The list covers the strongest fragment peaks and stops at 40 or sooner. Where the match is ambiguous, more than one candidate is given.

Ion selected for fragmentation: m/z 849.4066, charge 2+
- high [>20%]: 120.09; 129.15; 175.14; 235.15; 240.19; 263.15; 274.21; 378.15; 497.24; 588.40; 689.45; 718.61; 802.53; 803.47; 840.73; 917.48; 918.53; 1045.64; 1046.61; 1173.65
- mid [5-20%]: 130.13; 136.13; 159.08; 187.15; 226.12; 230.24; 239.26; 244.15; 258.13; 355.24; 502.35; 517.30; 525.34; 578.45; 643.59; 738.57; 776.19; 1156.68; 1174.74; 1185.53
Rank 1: FDDFQKDLTANEVR, confident
PTMs: none
Share of listed intensity explained: 71%
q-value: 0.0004
Precursor neutral mass: 1696.799 Da
Stretches of unproven order: N11-E12
Fragment assignments: y8 at 917.48, y9 at 1045.64, b3 at 378.15, y7 at 802.53, y6 at 689.45, y8 13C at 918.53, y9 13C at 1046.61, y10 at 1173.65, p-H2O²⁺ at 840.73, y5 at 588.40, y1 at 175.14, y2 at 274.21, b2 at 263.15, y12²⁺ at 718.61, y7 13C at 803.47, a4 at 497.24, a2 at 235.15, y10-NH3 at 1156.68, y13²⁺ at 776.19, y10 13C at 1174.74, y10-H2O²⁺ at 578.45, b4 at 525.34, y4 at 517.30

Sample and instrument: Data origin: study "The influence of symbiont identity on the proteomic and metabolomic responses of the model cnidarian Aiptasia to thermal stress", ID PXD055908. Sample source (organism): Exaiptasia diaphana. Recorded for this sample: material: host tissue fraction (symbionts removed). The protease here was trypsin. Instrument = Orbitrap Fusion Lumos; fragmentation = HCD. Fragment tolerance: 0.5 m/z.